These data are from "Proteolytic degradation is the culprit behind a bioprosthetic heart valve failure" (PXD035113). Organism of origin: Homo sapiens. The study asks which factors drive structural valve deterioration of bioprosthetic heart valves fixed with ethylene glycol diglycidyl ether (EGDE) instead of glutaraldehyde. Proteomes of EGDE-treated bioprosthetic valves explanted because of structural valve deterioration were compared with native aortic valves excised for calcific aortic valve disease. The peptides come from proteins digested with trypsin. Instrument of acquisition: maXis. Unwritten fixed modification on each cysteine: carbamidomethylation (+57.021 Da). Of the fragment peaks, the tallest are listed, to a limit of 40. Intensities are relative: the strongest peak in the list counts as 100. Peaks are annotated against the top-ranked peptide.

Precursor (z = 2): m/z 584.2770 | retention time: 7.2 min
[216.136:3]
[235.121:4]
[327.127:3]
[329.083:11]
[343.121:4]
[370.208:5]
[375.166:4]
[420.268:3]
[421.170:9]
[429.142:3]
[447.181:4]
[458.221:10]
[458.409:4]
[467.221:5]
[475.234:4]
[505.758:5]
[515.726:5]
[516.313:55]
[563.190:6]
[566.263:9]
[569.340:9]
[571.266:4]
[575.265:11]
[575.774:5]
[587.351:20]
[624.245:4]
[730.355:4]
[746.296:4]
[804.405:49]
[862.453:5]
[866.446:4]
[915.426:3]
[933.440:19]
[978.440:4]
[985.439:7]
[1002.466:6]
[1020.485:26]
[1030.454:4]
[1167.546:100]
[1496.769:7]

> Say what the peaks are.
516.313 -> y5, 587.351 -> y6, 804.405 -> y8, 933.440 -> y9, 467.221 -> y9^2, 1020.485 -> y10, 421.170 -> b4, 569.340 -> y6-H2O, 730.355 -> y7-NH3, 915.426 -> y9-H2O, 458.221 -> y9-H2O^2, 1002.466 -> y10-H2O, 563.190 -> b5-H2O, 575.265 -> precursor-H2O^2, 575.774 -> precursor-NH3^2, 1167.546 -> precursor, 216.136 -> int. SK, 370.208 -> int. PGSK

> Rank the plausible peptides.
FSEGCAPGSKK [99%]

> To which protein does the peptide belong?
Serotransferrin (TF, P02787), residues 499 to 509.

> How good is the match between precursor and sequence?
The error is +0.4 ppm, given a calculated m/z of 584.2768.